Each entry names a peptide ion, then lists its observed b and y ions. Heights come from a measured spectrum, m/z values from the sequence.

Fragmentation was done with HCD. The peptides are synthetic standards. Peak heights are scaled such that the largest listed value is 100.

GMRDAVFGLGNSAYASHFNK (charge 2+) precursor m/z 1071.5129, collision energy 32
147.113   13% <y(1)>
261.156   47% <y(2)>
345.170   13% <b(3)>
408.224   67% <y(3)>
460.197   47% <b(4)>
531.234   13% <b(5)>
545.283   47% <y(4)>
603.290   20% <b(12)^2+>
630.303   73% <b(6)>
632.315   60% <y(5)>
703.352   47% <y(6)>
777.371   33% <b(7)>
834.393   20% <b(8)>
866.416   27% <y(7)>
867.904   67% <b(17)^2+>
937.453   13% <y(8)>
941.439   60% <b(18)^2+>
947.477   40% <b(9)>
998.460   60% <b(19)^2+>
1024.485   13% <y(9)>
1118.541   20% <b(11)>
1195.549   27% <y(11)>
1205.573   13% <b(12)>
1276.610   33% <b(13)>
1365.655   20% <y(13)>
1439.674   40% <b(14)>
1510.711   60% <b(15)>
1512.723   40% <y(14)>
1597.743   100% <b(16)>
1734.802   27% <b(17)>

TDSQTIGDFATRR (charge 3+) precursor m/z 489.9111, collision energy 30
175.119   5% <y(1)>
217.082   23% <b(2)>
304.114   2% <b(3)>
325.690   21% <y(5)^2+>
383.204   2% <y(6)^2+>
411.714   16% <y(7)^2+>
432.173   1% <b(4)>
468.257   17% <y(8)^2+>
518.780   55% <y(9)^2+>
582.810   16% <y(10)^2+>
626.326   100% <y(11)^2+>
650.373   5% <y(5)>
683.839   29% <y(12)^2+>
822.422   2% <y(7)>

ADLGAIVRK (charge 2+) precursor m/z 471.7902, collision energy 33
147.113   6% <y(1)>
187.071   12% <b(2)>
293.705   4% <y(5)^2+>
300.155   3% <b(3)>
303.214   4% <y(2)>
322.216   12% <y(6)^2+>
357.177   5% <b(4)>
378.758   25% <y(7)^2+>
402.282   14% <y(3)>
428.214   3% <b(5)>
436.272   7% <y(8)^2+>
515.366   21% <y(4)>
586.404   23% <y(5)>
643.425   100% <y(6)>
756.509   18% <y(7)>
871.536   4% <y(8)>

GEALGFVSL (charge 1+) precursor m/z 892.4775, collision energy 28
187.071   13% <b(2)>
219.134   28% <y(2)>
258.108   72% <b(3)>
371.193   21% <b(4)>
428.214   24% <b(5)>
465.271   10% <y(4)>
575.282   100% <b(6)>
635.376   14% <y(6)>
674.351   78% <b(7)>
761.383   20% <b(8)>

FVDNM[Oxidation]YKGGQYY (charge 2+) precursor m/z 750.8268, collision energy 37
182.081   100% <y(1)>
247.144   91% <b(2)>
345.145   74% <y(2)>
358.174   4% <y(6)^2+>
362.171   32% <b(3)>
514.729   3% <b(9)^2+>
530.225   7% <y(4)>
587.246   15% <y(5)>
623.249   20% <b(5)>
677.293   14% <y(11)^2+>
715.341   62% <y(6)>
786.313   4% <b(6)>
878.404   22% <y(7)>
971.429   4% <b(8)>
1025.440   4% <y(8)>
1028.451   7% <b(9)>
1139.483   4% <y(9)>
1156.509   4% <b(10)>

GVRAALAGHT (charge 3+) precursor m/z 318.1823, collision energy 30
120.066   3% <y(1)>
157.103   4% <b(3)^2+>
192.621   3% <b(4)^2+>
228.140   4% <b(5)^2+>
257.124   35% <y(2)>
313.198   38% <b(3)>
314.146   24% <y(3)>
384.235   38% <b(4)>
385.183   57% <y(4)>
455.272   100% <b(5)>
498.267   7% <y(5)>
568.357   12% <b(6)>

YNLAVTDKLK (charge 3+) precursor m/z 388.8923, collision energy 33
147.113   49% <y(1)>
252.163   2% <y(4)^2+>
260.197   28% <y(2)>
278.114   61% <b(2)>
302.687   7% <y(5)^2+>
352.221   10% <y(6)^2+>
387.740   6% <y(7)^2+>
388.292   40% <y(3)>
391.198   27% <b(3)>
462.235   6% <b(4)>
503.319   32% <y(4)>
604.366   100% <y(5)>
703.435   51% <y(6)>
774.472   61% <y(7)>
887.556   3% <y(8)>

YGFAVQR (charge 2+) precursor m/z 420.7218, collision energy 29
175.119   13% <y(1)>
221.092   23% <b(2)>
303.178   11% <y(2)>
310.679   3% <y(5)^2+>
368.160   6% <b(3)>
402.246   30% <y(3)>
473.283   61% <y(4)>
620.352   46% <y(5)>
677.373   100% <y(6)>

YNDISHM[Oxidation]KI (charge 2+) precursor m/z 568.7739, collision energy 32
132.102   34% <y(1)>
260.197   28% <y(2)>
278.114   73% <b(2)>
393.140   100% <b(3)>
407.232   43% <y(3)>
487.242   30% <y(8)^2+>
503.227   11% <b(8)^2+>
544.291   33% <y(4)>
631.323   97% <y(5)>
744.407   42% <y(6)>
859.434   70% <y(7)>
973.477   48% <y(8)>